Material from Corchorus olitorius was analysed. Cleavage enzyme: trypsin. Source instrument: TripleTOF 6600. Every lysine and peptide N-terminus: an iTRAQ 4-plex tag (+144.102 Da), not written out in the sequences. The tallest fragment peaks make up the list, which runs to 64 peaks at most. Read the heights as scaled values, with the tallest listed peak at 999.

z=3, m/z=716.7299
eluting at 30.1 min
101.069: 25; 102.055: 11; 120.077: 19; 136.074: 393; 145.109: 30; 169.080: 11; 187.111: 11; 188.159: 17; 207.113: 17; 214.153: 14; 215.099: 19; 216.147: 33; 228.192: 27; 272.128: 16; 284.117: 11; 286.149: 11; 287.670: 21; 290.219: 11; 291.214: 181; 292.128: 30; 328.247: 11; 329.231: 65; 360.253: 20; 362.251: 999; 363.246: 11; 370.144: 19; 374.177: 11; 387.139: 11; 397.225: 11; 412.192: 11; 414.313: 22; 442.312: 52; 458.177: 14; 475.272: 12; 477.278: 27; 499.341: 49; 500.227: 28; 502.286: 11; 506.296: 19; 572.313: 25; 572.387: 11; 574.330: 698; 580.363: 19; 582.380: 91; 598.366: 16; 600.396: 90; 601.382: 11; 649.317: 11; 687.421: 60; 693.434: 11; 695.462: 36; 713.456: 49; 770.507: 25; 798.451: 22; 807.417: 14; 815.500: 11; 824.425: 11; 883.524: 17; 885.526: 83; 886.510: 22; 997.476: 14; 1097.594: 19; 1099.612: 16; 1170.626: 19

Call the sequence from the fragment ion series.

Precursor m/z 716.7299, charge 3+, neutral mass 2147.168 Da.

y series, reading in from the C-terminus, initial value water plus a proton (19.018):
y1 291.214: +272.196 = K(+144.10)
y2 362.251: +71.037 = A
y3 477.278: +115.027 = D
y4 574.330: +97.052 = P
y5 687.421: +113.091 = L/I
The gap from the last y ion to the whole peptide (MH+) is 1460.75, which corresponds to a stretch of undetermined residues

Stepping through the b ions from the N-terminus, beginning from a proton (1.007):
b1 216.147: +215.140 = A with the terminal +144.10
b2 329.231: +113.084 = L/I
b3 442.312: +113.081 = L/I
b4 499.341: +57.029 = G
b5 600.396: +101.055 = T
b7 770.507: +170.111 = possibly A + V, or G + L/I
b8 885.526: +115.019 = D
b10 1099.612: +214.086 = possibly D + V

Given the precursor mass, the b ion at 1099.612 and the y ion at 687.421 break bonds that are 362.15 apart: a stretch of undetermined residues

What the steps support is ALLGT[170.111 Da]D[214.086 Da][362.15 Da]LPDAK; they leave the rest open. Mass does not tell L from I, so L stands for either.

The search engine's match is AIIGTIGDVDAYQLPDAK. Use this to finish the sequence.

170.111 = IG (calculated 170.106)
214.086 = VD (calculated 214.095)
362.15 = AYQ (calculated 362.159)
The whole peptide comes to 2147.172 Da, against 2147.168 measured.

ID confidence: very high
Ions assigned:
ion	m/z
Q immonium	101.069
Y immonium	136.074
cleaved tag	145.109
internal-DV-28	187.111
a1	188.159
internal-DV	215.099
b1	216.147
internal-GDV	272.128
y4^2	287.670
y1	291.214
internal-YQ	292.128
b2	329.231
y2	362.251
a3	414.313
b3	442.312
y3	477.278
b4	499.341
a5	572.387
y4	574.330
b5-18	582.380
b5	600.396
y5	687.421
b6-18	695.462
b6	713.456
b7	770.507
y6-17	798.451
y6	815.500
b8	885.526
b10	1099.612
b11	1170.626